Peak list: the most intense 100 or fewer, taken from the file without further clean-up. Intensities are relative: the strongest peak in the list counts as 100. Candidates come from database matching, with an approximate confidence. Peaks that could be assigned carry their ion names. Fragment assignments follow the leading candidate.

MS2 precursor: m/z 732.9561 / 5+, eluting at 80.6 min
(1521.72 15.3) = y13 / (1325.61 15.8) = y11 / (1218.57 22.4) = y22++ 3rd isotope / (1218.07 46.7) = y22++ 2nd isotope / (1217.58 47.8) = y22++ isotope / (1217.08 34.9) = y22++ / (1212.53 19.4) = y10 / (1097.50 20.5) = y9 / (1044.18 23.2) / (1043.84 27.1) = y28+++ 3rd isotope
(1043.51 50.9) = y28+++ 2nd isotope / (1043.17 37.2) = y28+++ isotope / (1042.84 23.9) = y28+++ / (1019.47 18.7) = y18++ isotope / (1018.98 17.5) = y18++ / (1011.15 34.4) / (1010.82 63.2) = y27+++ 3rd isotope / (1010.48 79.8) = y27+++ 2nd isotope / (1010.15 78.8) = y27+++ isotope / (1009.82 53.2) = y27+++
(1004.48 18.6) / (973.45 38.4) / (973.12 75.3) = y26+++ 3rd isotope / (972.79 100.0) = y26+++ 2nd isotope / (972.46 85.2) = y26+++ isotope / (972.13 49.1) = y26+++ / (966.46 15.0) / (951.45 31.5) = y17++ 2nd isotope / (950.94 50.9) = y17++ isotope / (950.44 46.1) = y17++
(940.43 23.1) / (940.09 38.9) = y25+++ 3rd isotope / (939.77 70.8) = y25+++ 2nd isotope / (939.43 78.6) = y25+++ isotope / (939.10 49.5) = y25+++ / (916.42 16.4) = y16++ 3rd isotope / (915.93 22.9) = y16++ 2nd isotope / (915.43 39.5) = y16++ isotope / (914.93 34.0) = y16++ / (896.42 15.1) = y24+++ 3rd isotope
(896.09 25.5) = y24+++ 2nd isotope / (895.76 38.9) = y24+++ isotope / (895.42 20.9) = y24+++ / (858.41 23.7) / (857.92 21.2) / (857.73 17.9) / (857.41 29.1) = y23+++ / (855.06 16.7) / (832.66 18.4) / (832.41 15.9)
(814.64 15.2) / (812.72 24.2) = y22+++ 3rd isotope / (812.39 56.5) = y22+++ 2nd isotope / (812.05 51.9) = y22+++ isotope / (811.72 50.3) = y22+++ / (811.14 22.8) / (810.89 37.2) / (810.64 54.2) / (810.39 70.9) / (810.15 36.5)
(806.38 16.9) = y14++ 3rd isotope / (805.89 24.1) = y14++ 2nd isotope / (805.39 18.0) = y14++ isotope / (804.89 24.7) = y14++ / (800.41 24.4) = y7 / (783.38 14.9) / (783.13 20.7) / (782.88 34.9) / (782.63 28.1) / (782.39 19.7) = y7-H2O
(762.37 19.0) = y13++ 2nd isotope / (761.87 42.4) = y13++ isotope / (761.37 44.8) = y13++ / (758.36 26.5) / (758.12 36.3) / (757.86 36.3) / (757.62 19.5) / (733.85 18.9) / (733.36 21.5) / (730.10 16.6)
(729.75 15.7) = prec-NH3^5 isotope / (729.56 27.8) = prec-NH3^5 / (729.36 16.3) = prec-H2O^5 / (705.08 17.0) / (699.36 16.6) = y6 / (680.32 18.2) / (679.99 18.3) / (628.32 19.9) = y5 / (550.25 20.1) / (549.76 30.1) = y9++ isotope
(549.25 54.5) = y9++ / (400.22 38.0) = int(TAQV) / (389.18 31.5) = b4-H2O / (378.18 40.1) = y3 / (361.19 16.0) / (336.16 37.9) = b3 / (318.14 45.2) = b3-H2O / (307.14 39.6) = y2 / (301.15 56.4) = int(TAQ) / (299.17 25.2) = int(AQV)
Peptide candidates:
#1 SFTAQVIVMNHPGEIHAGYSPVLDC[Carbamidomethyl]HTAHIAC[Carbamidomethyl]K	99%
Modifications: carbamidomethylation on C25 and carbamidomethylation on C32
Formula: C160H246N46O47S3
Calculated mass: 3659.7436 Da
Precursor error: +0.2 ppm
Intensity explained: 74%
Measured neutral mass: 3659.744 Da
Order not shown by the fragments: S1-T3, A4-Q5, P12-I15, G18-Y19, P21-V22, C25-H26, H29-I30, C32-K33

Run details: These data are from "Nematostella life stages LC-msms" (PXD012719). The sample material stems from Nematostella vectensis. Cleaved with trypsin. Which instrument and fragmentation? Q Exactive and HCD.